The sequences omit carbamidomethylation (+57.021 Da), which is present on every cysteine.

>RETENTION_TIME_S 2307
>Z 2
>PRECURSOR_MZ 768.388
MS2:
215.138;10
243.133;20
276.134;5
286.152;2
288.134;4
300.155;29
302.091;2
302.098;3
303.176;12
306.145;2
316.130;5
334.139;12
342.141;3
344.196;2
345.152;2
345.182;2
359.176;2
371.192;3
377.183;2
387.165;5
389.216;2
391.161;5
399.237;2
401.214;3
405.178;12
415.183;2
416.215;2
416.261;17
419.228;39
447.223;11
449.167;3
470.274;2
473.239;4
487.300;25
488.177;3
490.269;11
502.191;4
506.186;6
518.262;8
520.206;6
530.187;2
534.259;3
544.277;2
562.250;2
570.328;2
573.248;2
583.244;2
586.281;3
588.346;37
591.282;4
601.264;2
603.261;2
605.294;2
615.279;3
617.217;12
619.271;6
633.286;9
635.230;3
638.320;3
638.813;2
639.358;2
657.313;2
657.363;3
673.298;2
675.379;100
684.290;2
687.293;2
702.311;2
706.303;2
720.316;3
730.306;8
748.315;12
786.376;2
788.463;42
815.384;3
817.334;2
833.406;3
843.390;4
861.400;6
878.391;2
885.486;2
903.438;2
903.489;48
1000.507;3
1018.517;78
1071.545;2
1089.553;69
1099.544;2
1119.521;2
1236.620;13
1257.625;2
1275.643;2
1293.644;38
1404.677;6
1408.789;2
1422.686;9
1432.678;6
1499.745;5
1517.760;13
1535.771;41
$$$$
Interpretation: LEGFADDLSTAIQR (0.99)
Calculated mass: 1534.7627 Da | Matched intensity: 83% | Bond coverage: 12 of 13 | Protein match: TolQ protein (tolQ, A0A0H3CBC4) | Residues: 213-226 | Species: Caulobacter vibrioides | Precursor neutral mass: 1534.761 Da
Ions assigned: 303.18: y2+ | 416.26: y3+ | 487.30: y4+ | 588.35: y5+ | 675.38: y6+ | 788.46: y7+ | 903.49: y8+ | 1018.52: y9+ | 1089.55: y10+ | 1236.62: y11+ | 1293.64: y12+ | 1422.69: y13+ | 243.13: b2+ | 300.16: b3+ | 447.22: b4+ | 518.26: b5+ | 633.29: b6+ | 748.32: b7+ | 861.40: b8+ | 286.15: y2-NH3+ | 399.24: y3-NH3+ | 470.27: y4-NH3+ | 657.36: y6-H2O+ | 885.49: y8-H2O+ | 1000.51: y9-H2O+ | 1071.55: y10-H2O+ | 1275.64: y12-H2O+ | 638.32: y12-H2O++ | 638.81: y12-NH3++ | 1404.68: y13-H2O+ | 615.28: b6-H2O+ | 730.31: b7-H2O+ | 843.39: b8-H2O+ | 215.14: a2+ | 419.23: a4+ | 490.27: a5+ | 605.29: a6+ | 720.32: a7+ | 833.41: a8+ | 1535.77: precursor+ | 276.13: GFA internal | 302.10: ADD internal | 316.13: EGF-H2O internal | 334.14: EGF internal | 391.16: GFAD internal | 405.18: EGFA internal | 415.18: ADDL internal | 449.17: FADD internal

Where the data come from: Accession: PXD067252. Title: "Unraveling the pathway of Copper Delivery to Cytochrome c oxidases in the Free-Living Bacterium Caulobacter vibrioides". Source species: Caulobacter vibrioides NA1000. Proteins were digested with trypsin. Which instrument? timsTOF Pro.